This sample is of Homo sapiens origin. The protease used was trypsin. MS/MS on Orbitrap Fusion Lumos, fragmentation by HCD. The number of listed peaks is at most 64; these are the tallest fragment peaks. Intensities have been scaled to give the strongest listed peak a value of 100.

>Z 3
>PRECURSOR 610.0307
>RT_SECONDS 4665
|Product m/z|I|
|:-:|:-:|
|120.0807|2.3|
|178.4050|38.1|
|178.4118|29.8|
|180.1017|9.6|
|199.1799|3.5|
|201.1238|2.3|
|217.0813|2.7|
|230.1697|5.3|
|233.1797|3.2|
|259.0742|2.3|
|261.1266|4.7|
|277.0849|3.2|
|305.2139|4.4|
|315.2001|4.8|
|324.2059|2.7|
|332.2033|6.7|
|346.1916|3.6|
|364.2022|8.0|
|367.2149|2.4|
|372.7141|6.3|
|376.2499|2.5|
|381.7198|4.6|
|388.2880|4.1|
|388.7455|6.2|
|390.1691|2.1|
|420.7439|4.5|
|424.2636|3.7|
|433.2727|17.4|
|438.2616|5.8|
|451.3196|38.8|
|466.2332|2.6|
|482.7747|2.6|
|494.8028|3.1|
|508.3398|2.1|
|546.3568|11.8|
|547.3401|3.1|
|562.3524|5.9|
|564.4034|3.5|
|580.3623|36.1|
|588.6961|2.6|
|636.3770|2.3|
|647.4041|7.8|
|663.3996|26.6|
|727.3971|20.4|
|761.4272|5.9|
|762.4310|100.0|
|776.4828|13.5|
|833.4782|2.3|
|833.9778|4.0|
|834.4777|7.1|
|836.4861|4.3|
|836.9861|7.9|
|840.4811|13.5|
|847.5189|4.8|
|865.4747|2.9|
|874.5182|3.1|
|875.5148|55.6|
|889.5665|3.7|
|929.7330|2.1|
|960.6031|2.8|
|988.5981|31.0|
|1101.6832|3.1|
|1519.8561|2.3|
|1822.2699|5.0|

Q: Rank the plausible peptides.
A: [TMTpro]-QLTDILLM[Oxidation]EK[TMTpro] - confident

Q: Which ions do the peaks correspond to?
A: int. TD = 217.0813, int. M[Oxidation]E-H2O = 259.0742, int. LM[Oxidation] = 261.1266, int. M[Oxidation]E = 277.0849, cleaved tag = 305.2139, y3-CH4SO^2 = 332.2033, y3^2 = 364.2022, y4-CH4SO^2 = 388.7455, int. LM[Oxidation]E = 390.1691, y4^2 = 420.7439, b1 = 433.2727, y1 = 451.3196, b2 = 546.3568, y2-H2O = 562.3524, y2 = 580.3623, parent-CH4SO^3 = 588.6961, b3 = 647.4041, y3-CH4SO = 663.3996, y3 = 727.3971, b4 = 762.4310, y4-CH4SO = 776.4828, y4 = 840.4811, a5 = 847.5189, b5 = 875.5148, y5-CH4SO = 889.5665, a6 = 960.6031, b6 = 988.5981, b7 = 1101.6832